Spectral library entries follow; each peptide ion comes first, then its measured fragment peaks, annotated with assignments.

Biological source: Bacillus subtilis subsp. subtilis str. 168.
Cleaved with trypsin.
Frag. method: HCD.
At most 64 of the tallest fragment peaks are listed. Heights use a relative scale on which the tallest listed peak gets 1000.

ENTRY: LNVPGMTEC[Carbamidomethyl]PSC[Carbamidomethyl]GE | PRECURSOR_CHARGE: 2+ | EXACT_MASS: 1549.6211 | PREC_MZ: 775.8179
- 101.071 | 90
- 102.055 | 114 = Imm-E
- 110.071 | 228
- 120.080 | 416
- 127.086 | 174
- 129.102 | 699
- 130.049 | 97 = y1-H2O
- 133.043 | 239 = Imm-C(cam)
- 136.075 | 422
- 148.060 | 98 = y1
- 155.081 | 151
- 169.096 | 138
- 183.112 | 128
- 183.148 | 180
- 185.165 | 176
- 186.123 | 113
- 187.071 | 92 = y2-H2O
- 189.069 | 189
- 197.127 | 105
- 200.138 | 106 = a2
- 201.122 | 114
- 205.080 | 134 = y2
- 211.107 | 127 = b2-NH3
- 211.143 | 124
- 213.158 | 161
- 215.139 | 155
- 218.058 | 113
- 226.154 | 191
- 228.133 | 1000 = b2
- 240.133 | 104
- 243.133 | 181
- 244.164 | 99
- 245.075 | 164
- 248.069 | 117
- 251.101 | 254
- 270.181 | 205
- 274.157 | 134
- 279.096 | 103
- 282.180 | 92
- 284.122 | 106
- 286.121 | 97 = int PGM
- 302.152 | 844
- 327.109 | 133 = int C[Carbamidomethyl]PS-H2O
- 327.201 | 108 = b3
- 345.122 | 166 = int C[Carbamidomethyl]PS
- 365.111 | 284 = y3
- 369.158 | 85
- 373.226 | 245
- 383.263 | 105
- 394.120 | 98
- 401.220 | 477
- 415.193 | 90
- 439.100 | 96
- 457.110 | 89
- 463.142 | 124
- 486.307 | 112
- 516.210 | 154 = int PGMTE
- 549.194 | 578 = y5
- 614.385 | 374
- 676.241 | 165 = int PGMTEC[Carbamidomethyl]
- 709.227 | 202 = y6
- 957.448 | 98
- 972.541 | 140
- 1224.434 | 151 = y11
Probability: 99%

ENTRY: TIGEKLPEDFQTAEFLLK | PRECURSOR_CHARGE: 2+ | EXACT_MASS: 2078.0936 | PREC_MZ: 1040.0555
- 101.070 | 40 = Imm-Q
- 110.070 | 59
- 120.080 | 151 = Imm-F
- 129.102 | 1000 = y1-H2O
- 130.085 | 36 = y1-NH3
- 136.075 | 46
- 143.118 | 36
- 147.112 | 61 = y1
- 187.070 | 52 = int GE
- 187.143 | 392 = a2
- 201.122 | 124
- 212.101 | 36
- 213.088 | 41
- 215.138 | 325 = b2
- 226.117 | 36
- 227.103 | 99 = int PE
- 240.133 | 193 = int EK-H2O
- 242.186 | 43 = y2-H2O
- 245.112 | 157
- 258.143 | 43 = int EK
- 260.195 | 58 = y2
- 272.158 | 61 = b3
- 297.153 | 68 = int GEK-H2O
- 315.128 | 59
- 315.163 | 126 = int GEK
- 326.170 | 37
- 342.126 | 64 = int PED
- 346.159 | 71
- 348.162 | 57
- 373.207 | 46 = a4
- 373.283 | 44 = y3
- 392.179 | 258
- 400.215 | 57
- 401.200 | 71 = b4
- 410.237 | 53
- 428.254 | 49
- 435.530 | 35
- 481.284 | 38
- 520.347 | 139 = y4
- 529.294 | 157 = b5
- 536.306 | 118
- 558.301 | 66
- 614.383 | 38 = a6
- 617.253 | 47 = int PEDFQ
- 624.368 | 221 = b6-H2O
- 642.379 | 596 = b6
- 649.385 | 49 = y5
- 656.142 | 41
- 678.420 | 41
- 762.391 | 115
- 835.399 | 36
- 909.466 | 51
- 952.473 | 42
- 1065.451 | 71
- 1096.591 | 55 = y9
- 1156.618 | 38
- 1160.546 | 36
- 1178.515 | 63
- 1296.732 | 129
- 1424.732 | 41
- 1437.714 | 665 = y12
- 1439.713 | 218
- 1477.753 | 45
- 1550.780 | 130
Probability: 99%

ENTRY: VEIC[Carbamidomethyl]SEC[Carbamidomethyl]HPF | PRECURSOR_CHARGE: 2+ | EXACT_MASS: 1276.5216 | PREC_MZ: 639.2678
- 102.055 | 124 = Imm-E
- 110.071 | 295 = Imm-H
- 120.080 | 73 = Imm-F
- 129.102 | 193
- 131.117 | 128
- 133.043 | 164 = Imm-C(cam)
- 157.133 | 21
- 183.112 | 63
- 183.148 | 54
- 197.127 | 69
- 201.122 | 895 = a2
- 215.138 | 129
- 218.149 | 47
- 220.074 | 21 = int C[Carbamidomethyl]S-CO
- 229.117 | 1000 = b2
- 235.117 | 58 = int HP
- 240.133 | 45
- 246.125 | 49 = int IC[Carbamidomethyl]-CO
- 248.069 | 53 = int C[Carbamidomethyl]S
- 253.074 | 51
- 257.094 | 24
- 263.138 | 362 = y2
- 270.102 | 79 = int C[Carbamidomethyl]H-CO
- 274.121 | 101 = int IC[Carbamidomethyl]
- 281.069 | 41
- 298.096 | 150 = int C[Carbamidomethyl]H
- 342.200 | 58 = b3
- 359.099 | 57 = int C[Carbamidomethyl]SE-H2O
- 364.174 | 60
- 377.110 | 85 = int C[Carbamidomethyl]SE
- 382.184 | 110 = y3-H2O
- 385.152 | 43
- 394.139 | 23
- 400.196 | 119 = y3
- 421.247 | 47
- 423.162 | 40
- 427.138 | 60 = int EC[Carbamidomethyl]H
- 432.281 | 52
- 468.669 | 52 = y7^2
- 486.173 | 119
- 514.167 | 172 = int SEC[Carbamidomethyl]H
- 537.140 | 69 = int C[Carbamidomethyl]SEC[Carbamidomethyl]
- 560.226 | 110 = y4
- 583.190 | 70
- 588.364 | 41
- 646.204 | 237
- 674.198 | 237
- 689.264 | 61 = y5
- 703.394 | 44
- 759.285 | 144
- 776.302 | 346 = y6
- 787.281 | 153
- 789.272 | 24
- 817.433 | 24
- 818.434 | 38
- 869.479 | 48
- 887.494 | 39
- 918.310 | 42
- 918.481 | 112
- 936.330 | 409 = y7
- 1049.413 | 232 = y8
- 1160.432 | 21
- 1178.453 | 21 = y9
- 1179.445 | 24
Probability: 99%

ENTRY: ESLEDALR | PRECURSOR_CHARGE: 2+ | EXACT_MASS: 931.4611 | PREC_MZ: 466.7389
- 102.055 | 133 = a1
- 103.054 | 50
- 115.086 | 17
- 120.072 | 20
- 120.081 | 1000
- 126.055 | 75
- 129.102 | 281
- 130.050 | 17
- 132.102 | 477
- 132.112 | 19
- 136.075 | 59
- 141.065 | 18
- 155.117 | 49
- 157.133 | 75
- 158.092 | 72 = y1-NH3
- 159.076 | 49
- 171.075 | 74
- 173.128 | 73
- 175.118 | 200 = y1
- 181.060 | 41
- 185.128 | 17
- 187.071 | 79
- 189.087 | 67 = a2
- 195.112 | 34
- 197.164 | 60
- 199.071 | 79 = b2-H2O
- 201.122 | 45
- 203.138 | 162
- 213.123 | 30
- 214.190 | 37
- 215.139 | 46
- 217.081 | 73 = b2
- 235.107 | 69
- 242.185 | 21
- 243.133 | 63
- 245.076 | 67
- 266.149 | 55
- 271.176 | 42 = y2-NH3
- 279.170 | 152
- 285.228 | 19
- 288.136 | 28
- 288.202 | 83 = y2
- 339.203 | 22
- 357.210 | 38
- 358.160 | 34 = int LED
- 359.239 | 308 = y3
- 374.118 | 133
- 440.246 | 18
- 474.266 | 368 = y4
- 486.253 | 20
- 487.201 | 64
- 558.239 | 19
- 585.296 | 172 = y5-H2O
- 587.300 | 88
- 597.285 | 49
- 603.308 | 442 = y5
- 615.297 | 173
- 686.333 | 17
- 700.391 | 90
- 716.389 | 157 = y6
- 728.379 | 124
- 771.418 | 37
- 799.418 | 42
- 803.418 | 48 = y7
Probability: 99%

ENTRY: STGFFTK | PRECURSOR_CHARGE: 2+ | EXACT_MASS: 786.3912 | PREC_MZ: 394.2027
- 102.054 | 17
- 103.054 | 42
- 104.052 | 14
- 110.071 | 48
- 113.070 | 14
- 115.086 | 16
- 116.070 | 990
- 116.077 | 14
- 120.080 | 1000 = Imm-F
- 120.088 | 15
- 120.089 | 13
- 126.054 | 36
- 129.102 | 438 = y1-H2O
- 129.111 | 17
- 130.086 | 217 = y1-NH3
- 131.081 | 34 = int TG-CO
- 132.101 | 17
- 136.076 | 51
- 141.065 | 40 = int TG-H2O
- 143.081 | 485
- 143.117 | 35
- 147.112 | 322 = y1
- 156.076 | 27
- 159.075 | 40 = int TG
- 161.078 | 14
- 161.091 | 483 = a2
- 169.060 | 49
- 171.075 | 139 = b2-H2O
- 175.118 | 26
- 176.106 | 43
- 177.101 | 190 = int GF-CO
- 187.106 | 17
- 189.086 | 182 = b2
- 205.096 | 137 = int GF
- 213.086 | 15
- 213.122 | 16
- 221.127 | 107 = int FT-CO
- 228.096 | 79 = b3-H2O
- 230.149 | 136 = y2-H2O
- 231.112 | 34 = int FT-H2O
- 248.134 | 14
- 248.159 | 547 = y2
- 249.122 | 129 = int FT
- 267.147 | 41 = int FF-CO
- 268.107 | 16
- 288.133 | 36 = int TGF-H2O
- 295.142 | 44 = int FF
- 306.143 | 59 = int TGF
- 316.126 | 29
- 347.168 | 15
- 352.163 | 161 = int GFF
- 357.156 | 13
- 377.170 | 48
- 377.217 | 64 = y3-H2O
- 435.201 | 53
- 453.210 | 88 = int TGFF
- 542.296 | 145 = y4
- 581.305 | 53 = y5-H2O
- 599.315 | 668 = y5
- 599.413 | 16
- 682.351 | 28 = y6-H2O
- 685.387 | 16
- 700.365 | 122 = y6
- 710.344 | 32
Probability: 99%

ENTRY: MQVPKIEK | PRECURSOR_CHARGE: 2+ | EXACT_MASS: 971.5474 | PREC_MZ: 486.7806
- 101.071 | 111 = Imm-Q
- 102.055 | 114 = Imm-E
- 104.053 | 631 = Imm-M
- 110.071 | 225
- 120.080 | 95
- 129.102 | 1000 = y1-H2O
- 130.086 | 132 = y1-NH3
- 134.044 | 93
- 136.075 | 92
- 141.102 | 48
- 147.112 | 231 = y1
- 149.074 | 362
- 159.112 | 78
- 166.086 | 228
- 173.128 | 60
- 183.112 | 94
- 185.164 | 382
- 191.066 | 102
- 197.128 | 70
- 198.087 | 110
- 199.107 | 97
- 200.139 | 136
- 212.139 | 98
- 213.159 | 110
- 214.154 | 80
- 215.139 | 91
- 226.154 | 468
- 227.102 | 277
- 228.133 | 87
- 240.133 | 94
- 242.185 | 54
- 243.079 | 177 = b2-NH3
- 243.130 | 53
- 258.142 | 95 = y2-H2O
- 260.105 | 620 = b2
- 260.196 | 259
- 276.153 | 63 = y2
- 325.223 | 53 = int VPK
- 326.171 | 60
- 327.202 | 50
- 339.238 | 192 = int PKI
- 340.186 | 94
- 345.211 | 97
- 371.227 | 63 = y3-H2O
- 389.238 | 223 = y3
- 399.222 | 63
- 422.238 | 105
- 438.306 | 85 = int VPKI
- 439.264 | 245
- 450.224 | 53
- 467.260 | 175
- 468.282 | 129 = int PKIE
- 469.262 | 51
- 517.333 | 65 = y4
- 538.333 | 146
- 566.323 | 91
- 567.351 | 56
- 596.379 | 63 = y5-H2O
- 614.385 | 640 = y5
- 657.317 | 148
- 695.434 | 49
- 713.452 | 294 = y6
- 756.386 | 105
- 824.490 | 82 = y7-NH3
Probability: 99%